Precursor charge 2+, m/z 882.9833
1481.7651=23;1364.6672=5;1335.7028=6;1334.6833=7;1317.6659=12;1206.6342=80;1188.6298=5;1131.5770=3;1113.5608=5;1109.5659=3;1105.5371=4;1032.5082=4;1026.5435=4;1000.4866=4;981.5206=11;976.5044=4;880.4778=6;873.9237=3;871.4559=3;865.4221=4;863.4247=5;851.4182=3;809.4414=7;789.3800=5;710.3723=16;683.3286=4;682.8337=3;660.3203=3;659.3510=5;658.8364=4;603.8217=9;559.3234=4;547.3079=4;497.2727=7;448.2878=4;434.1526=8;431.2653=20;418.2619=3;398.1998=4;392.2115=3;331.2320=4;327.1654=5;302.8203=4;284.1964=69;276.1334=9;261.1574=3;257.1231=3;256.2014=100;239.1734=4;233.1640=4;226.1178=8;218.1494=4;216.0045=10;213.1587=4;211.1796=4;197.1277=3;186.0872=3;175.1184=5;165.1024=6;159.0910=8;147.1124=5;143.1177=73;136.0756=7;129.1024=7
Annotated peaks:
129.1024,y1-H2O
136.0756,imm(Y)
143.1177,a1
147.1124,y1
218.1494,y2
226.1178,int. QP
233.1640,int. LF-CO
256.2014,a2
261.1574,int. LF
276.1334,int. FQ
284.1964,b2
327.1654,int. PQT
331.2320,y3
398.1998,int. PQTA
418.2619,y4
431.2653,b3
497.2727,int. PQTAV
547.3079,y5
559.3234,b4
603.8217,y11++
658.8364,y12-H2O++
710.3723,y6
809.4414,y7
880.4778,y8
981.5206,y9
1188.6298,y11-H2O
1206.6342,y11
1317.6659,y12-NH3
1334.6833,y12
1481.7651,y13
Rank 1: [Carbamidomethyl]-ILFQPQTAVYESLAK
Confidence: 0.70
Runners-up: something unlisted (confidence 0.30)

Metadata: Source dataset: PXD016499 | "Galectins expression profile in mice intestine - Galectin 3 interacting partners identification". Sampled organism(s): Mus musculus. Jejunum enterocyte lysates (Triton X-100/NP40); lactose-agarose pull-down with on-bead trypsin/LysC digestion, or Gal3-His Ni-NTA pull-down, SDS-PAGE band, in-gel digestion, StageTip desalting; nanoLC-MS/MS on Q Exactive HF-X or Orbitrap Fusion. Conditions of this sample: strain: C57BL/6; material: jejunum enterocytes. The protein sample was treated with trypsin for digestion. Method used for fragmentation: HCD.